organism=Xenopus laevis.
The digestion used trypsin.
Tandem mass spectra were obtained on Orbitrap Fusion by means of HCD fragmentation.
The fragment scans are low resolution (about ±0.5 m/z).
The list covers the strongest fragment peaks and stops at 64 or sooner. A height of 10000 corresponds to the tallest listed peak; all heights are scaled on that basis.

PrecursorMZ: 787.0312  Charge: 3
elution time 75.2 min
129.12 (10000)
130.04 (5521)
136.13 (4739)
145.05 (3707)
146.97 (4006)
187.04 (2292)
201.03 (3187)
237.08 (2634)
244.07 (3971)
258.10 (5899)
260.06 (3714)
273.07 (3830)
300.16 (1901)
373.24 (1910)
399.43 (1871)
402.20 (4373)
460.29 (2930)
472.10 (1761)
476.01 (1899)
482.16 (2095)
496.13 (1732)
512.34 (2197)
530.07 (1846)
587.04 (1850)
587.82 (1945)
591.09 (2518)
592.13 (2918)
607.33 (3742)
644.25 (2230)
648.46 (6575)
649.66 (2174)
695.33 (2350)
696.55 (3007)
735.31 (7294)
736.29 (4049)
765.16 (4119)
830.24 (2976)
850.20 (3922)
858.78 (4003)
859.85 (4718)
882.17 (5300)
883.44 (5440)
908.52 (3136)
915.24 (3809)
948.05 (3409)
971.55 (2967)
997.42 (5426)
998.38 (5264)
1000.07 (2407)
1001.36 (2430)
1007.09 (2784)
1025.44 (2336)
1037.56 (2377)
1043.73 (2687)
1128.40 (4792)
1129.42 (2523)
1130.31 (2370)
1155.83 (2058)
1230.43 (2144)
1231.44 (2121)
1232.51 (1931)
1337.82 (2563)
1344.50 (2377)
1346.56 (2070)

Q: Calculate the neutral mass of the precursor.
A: First m/z − 1.00728, then × 3: 2358.072 Da.

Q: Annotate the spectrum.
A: y1-H2O = 129.12; b2 = 145.05; y1 = 146.97; y3++ = 187.04; y2 = 260.06; b3 = 273.07; y3 = 373.24; b4 = 402.20; y4 = 460.29; b5 = 530.07; y5 = 591.09; y6 = 648.46; y18+++ = 696.55; y7 = 735.31; y7 iso1 = 736.29; y15++ = 858.78; y8 = 882.17; y16++ = 915.24; y9 = 997.42; y18++ = 1043.73; y10 = 1128.40; y10 iso1 = 1129.42; y12 = 1344.50

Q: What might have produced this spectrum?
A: SGQEQIEDKDTMDFSGMSLIK, secure, 99%